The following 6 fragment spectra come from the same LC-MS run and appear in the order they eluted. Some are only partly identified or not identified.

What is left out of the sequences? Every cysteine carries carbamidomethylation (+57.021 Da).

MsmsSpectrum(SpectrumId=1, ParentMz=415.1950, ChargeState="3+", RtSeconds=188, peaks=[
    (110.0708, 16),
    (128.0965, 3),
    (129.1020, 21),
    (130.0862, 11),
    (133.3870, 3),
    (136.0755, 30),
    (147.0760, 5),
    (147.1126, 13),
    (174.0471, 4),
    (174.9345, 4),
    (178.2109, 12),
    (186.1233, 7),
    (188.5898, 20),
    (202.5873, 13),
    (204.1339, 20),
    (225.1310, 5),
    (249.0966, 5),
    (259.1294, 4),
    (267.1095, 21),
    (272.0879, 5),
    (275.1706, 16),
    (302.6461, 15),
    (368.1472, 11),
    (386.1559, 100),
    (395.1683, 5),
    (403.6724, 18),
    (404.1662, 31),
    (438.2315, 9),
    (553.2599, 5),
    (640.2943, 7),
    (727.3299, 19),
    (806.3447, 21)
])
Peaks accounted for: none
Top candidate: unassigned

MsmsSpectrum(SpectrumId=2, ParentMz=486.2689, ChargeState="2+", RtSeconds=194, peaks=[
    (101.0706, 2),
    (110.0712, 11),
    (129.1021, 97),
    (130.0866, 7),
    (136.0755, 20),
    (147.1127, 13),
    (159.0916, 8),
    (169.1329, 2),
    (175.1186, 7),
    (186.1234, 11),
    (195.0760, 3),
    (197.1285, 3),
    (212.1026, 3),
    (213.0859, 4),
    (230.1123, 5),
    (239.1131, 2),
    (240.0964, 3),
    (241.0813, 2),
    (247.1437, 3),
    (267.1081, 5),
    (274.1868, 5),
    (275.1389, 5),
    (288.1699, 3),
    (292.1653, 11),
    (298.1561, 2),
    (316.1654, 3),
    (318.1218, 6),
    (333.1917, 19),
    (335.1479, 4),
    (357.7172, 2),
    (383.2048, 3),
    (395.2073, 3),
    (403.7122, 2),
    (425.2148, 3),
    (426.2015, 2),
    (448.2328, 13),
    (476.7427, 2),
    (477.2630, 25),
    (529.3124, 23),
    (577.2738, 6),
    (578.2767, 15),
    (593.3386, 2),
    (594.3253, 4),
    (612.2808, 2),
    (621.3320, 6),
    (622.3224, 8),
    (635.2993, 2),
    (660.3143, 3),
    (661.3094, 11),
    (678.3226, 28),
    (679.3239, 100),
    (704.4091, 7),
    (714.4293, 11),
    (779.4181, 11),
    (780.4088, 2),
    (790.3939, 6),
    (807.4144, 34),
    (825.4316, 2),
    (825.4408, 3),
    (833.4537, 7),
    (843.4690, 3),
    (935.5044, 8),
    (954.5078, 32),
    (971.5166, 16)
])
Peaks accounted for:
* 101.0706 = a1
* 129.1021 = y1-H2O
* 130.0866 = y1-NH3
* 147.1127 = y1
* 159.0916 = imm W
* 230.1123 = a2
* 240.0964 = b2-H2O
* 241.0813 = b2-NH3
* 316.1654 = y2-NH3
* 333.1917 = y2
* 357.7172 = y6^2
* 383.2048 = int PVW
* 425.2148 = b4-H2O
* 426.2015 = b4-NH3
* 477.2630 = p-H2O^2
* 529.3124 = y4
* 621.3320 = b6-H2O
* 622.3224 = b6-NH3
* 714.4293 = y6
* 807.4144 = b7-H2O
* 825.4316 = b7
* 843.4690 = y7
Top candidate: QEGKPVWK, 0.85
Share of listed intensity explained: 42%
Bond coverage: 5 of 7
Order not fixed by the main ion series: G3-K4, P5-V6

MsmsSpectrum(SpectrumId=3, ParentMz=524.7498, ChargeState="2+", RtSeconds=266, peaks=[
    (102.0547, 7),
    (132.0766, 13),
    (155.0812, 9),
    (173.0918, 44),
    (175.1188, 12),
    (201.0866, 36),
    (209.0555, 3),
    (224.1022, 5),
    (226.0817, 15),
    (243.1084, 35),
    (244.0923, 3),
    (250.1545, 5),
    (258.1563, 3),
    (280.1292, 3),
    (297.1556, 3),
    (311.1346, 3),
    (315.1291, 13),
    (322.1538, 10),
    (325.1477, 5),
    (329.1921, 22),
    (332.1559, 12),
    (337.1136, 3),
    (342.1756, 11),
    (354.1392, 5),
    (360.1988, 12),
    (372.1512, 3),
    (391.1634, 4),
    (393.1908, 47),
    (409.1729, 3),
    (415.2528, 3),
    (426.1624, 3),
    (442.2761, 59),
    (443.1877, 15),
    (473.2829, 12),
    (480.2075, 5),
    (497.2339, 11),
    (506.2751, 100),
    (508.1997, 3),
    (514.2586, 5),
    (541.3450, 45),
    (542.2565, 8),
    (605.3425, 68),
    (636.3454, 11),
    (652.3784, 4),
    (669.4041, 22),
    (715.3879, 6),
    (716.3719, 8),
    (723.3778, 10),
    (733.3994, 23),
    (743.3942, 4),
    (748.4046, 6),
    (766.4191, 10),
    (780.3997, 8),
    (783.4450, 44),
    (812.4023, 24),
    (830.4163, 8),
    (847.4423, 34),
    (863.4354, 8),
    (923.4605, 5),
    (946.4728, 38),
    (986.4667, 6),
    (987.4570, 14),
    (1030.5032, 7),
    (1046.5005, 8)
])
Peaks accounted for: none
Top candidate: unassigned

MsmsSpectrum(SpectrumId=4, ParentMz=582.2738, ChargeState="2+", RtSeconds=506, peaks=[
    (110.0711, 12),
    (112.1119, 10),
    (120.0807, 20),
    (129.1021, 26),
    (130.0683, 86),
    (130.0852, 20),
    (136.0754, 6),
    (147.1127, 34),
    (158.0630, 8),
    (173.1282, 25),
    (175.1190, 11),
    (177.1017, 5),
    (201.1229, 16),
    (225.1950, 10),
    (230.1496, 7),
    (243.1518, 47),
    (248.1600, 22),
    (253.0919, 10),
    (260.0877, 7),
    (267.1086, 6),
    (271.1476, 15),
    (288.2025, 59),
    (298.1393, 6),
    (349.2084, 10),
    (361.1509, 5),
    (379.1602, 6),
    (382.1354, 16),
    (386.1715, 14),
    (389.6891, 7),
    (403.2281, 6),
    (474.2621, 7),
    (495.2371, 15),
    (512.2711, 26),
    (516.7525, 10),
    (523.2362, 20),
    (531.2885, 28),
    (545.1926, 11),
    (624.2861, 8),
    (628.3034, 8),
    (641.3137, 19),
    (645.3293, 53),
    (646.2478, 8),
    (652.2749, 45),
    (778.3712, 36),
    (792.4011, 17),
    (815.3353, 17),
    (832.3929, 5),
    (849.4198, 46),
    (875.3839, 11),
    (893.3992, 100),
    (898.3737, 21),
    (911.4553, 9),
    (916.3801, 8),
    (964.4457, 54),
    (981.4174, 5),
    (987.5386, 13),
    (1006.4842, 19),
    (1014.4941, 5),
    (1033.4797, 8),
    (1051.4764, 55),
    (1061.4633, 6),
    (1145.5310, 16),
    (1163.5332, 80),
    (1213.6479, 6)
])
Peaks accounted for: none
Top candidate: unknown

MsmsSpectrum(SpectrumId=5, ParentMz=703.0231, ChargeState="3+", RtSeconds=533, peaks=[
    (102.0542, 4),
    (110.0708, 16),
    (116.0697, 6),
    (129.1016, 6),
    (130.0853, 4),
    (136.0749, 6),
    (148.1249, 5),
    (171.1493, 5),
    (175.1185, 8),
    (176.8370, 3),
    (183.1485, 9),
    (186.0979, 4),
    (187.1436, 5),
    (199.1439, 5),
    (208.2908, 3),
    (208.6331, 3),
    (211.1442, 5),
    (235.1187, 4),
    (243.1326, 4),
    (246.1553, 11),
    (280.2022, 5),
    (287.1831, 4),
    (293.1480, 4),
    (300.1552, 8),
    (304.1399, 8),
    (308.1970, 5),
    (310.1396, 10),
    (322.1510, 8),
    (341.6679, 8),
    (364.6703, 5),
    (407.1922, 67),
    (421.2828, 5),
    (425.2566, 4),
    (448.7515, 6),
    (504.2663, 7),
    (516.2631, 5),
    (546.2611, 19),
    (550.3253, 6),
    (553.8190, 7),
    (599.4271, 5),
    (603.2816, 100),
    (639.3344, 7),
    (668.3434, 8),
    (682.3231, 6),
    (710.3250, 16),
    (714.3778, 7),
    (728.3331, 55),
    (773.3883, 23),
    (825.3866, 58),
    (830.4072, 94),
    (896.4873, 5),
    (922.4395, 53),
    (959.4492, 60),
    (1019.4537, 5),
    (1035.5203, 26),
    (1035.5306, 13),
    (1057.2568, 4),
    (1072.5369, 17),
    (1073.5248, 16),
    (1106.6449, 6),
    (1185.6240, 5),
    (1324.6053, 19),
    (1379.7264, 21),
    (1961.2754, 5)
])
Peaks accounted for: none
Top candidate: no confident match

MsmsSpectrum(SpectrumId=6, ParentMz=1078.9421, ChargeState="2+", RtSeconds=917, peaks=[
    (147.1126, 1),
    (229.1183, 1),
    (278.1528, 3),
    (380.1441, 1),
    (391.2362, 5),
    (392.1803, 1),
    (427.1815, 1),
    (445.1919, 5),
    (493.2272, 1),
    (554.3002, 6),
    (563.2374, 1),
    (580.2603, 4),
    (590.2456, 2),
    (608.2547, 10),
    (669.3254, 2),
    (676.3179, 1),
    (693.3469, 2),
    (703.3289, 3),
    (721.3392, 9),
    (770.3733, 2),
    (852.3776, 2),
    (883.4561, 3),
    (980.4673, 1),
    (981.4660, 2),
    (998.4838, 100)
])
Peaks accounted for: none
Top candidate: no confident match

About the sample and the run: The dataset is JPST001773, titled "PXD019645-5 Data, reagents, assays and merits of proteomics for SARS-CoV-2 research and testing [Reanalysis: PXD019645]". Deep-scale proteomes of cell line models used in SARS-CoV-2 research (Calu-3, Caco-2, ACE2-transfected A549, Vero E6) and proteome changes upon viral infection of Vero E6 cells, reanalysed here. Cell lysate digested and fractionated offline (about 48 fractions); fractions analysed by LC-MS/MS on an Orbitrap Fusion Lumos, processed with MaxQuant. Digestion of the proteins employed trypsin. These spectra were measured on Orbitrap Fusion Lumos.